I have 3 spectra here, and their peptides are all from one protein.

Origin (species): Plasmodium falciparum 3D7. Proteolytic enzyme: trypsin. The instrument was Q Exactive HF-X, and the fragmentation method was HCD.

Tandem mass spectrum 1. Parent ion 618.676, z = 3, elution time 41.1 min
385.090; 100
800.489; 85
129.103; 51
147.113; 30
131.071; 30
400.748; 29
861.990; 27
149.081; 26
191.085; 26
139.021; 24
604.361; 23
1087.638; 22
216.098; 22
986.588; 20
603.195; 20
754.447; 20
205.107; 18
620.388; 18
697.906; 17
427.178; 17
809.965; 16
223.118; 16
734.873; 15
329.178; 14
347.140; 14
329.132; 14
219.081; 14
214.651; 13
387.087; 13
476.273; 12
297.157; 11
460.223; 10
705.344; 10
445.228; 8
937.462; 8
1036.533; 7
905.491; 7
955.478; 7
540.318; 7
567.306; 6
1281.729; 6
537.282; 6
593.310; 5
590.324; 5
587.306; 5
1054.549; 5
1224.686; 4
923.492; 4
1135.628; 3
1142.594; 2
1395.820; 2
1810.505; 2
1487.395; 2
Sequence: MSQLLGHTSVPVKESLK
Confidence: 99%
Explained peaks:
y1+: 147.113
y4+: 476.273
y5+: 604.361
y7+: 800.489
y7++: 400.748
y9+: 986.588
y10+: 1087.638
y11+: 1224.686
y12+: 1281.729
y13++: 697.906
y14++: 754.447
y16++: 861.990
b2+: 219.081
b3+: 347.140
b4+: 460.223
b9+: 955.478
b10+: 1054.549
y1-H2O+: 129.103
y15-NH3++: 809.965
b3-H2O+: 329.132
b9-H2O+: 937.462
b10-H2O+: 1036.533
a2+: 191.085
int. SQ: 216.098

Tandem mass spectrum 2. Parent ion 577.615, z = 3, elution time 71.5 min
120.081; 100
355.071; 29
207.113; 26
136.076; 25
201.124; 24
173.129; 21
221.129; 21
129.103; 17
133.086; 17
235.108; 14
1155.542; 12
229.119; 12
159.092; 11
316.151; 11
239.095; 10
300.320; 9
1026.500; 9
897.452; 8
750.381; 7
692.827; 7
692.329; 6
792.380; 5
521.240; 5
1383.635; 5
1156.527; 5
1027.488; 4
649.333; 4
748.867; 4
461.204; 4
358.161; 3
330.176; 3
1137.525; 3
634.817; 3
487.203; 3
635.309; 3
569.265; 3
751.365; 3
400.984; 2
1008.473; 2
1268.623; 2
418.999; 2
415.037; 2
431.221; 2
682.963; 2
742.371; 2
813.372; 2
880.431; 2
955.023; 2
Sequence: FSIDIEEFTKNEMK
Confidence: 99%
Explained peaks:
y4+: 521.240
y5+: 649.333
y6+: 750.381
y7+: 897.452
y8+: 1026.500
y9+: 1155.542
y10+: 1268.623
y10++: 634.817
y11+: 1383.635
y11++: 692.329
y12++: 748.867
y13++: 792.380
b2+: 235.108
y1-H2O+: 129.103
y7-NH3+: 880.431
y8-H2O+: 1008.473
y9-H2O+: 1137.525
y9-H2O++: 569.265
b3-H2O+: 330.176
a2+: 207.113
int. SI-CO: 173.129
int. SI: 201.124
int. ID: 229.119
int. SID: 316.151
int. DIE: 358.161
int. DIEE: 487.203
immonium F: 120.081
y11++ M+1: 692.827

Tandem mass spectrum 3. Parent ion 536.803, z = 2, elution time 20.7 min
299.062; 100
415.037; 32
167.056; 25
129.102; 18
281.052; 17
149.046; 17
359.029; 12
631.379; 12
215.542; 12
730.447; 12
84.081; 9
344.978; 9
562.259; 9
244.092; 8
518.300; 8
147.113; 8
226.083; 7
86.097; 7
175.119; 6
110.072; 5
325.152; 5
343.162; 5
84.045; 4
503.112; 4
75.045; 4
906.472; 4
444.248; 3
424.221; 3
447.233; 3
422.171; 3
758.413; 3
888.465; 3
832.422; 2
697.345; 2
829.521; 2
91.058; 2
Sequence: ENVVLNKEK
Confidence: 99%
Explained peaks:
y1+: 147.113
y4+: 518.300
y5+: 631.379
y6+: 730.447
y7+: 829.521
b2+: 244.092
b3+: 343.162
y1-H2O+: 129.102
b2-H2O+: 226.083
b3-H2O+: 325.152
b4-H2O+: 424.221
immonium E-H2O: 84.045
immonium K-NH3: 84.081
immonium L/I: 86.097

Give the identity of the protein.
Eukaryotic translation initiation factor 3 subunit A (PF3D7_1212700, Q8I5S6).

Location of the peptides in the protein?
ENVVLNKEK (107-115), MSQLLGHTSVPVKESLK (471-487), FSIDIEEFTKNEMK (907-920).

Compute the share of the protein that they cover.
The peptides cover 40 of the 1377 residues, i.e. 3%.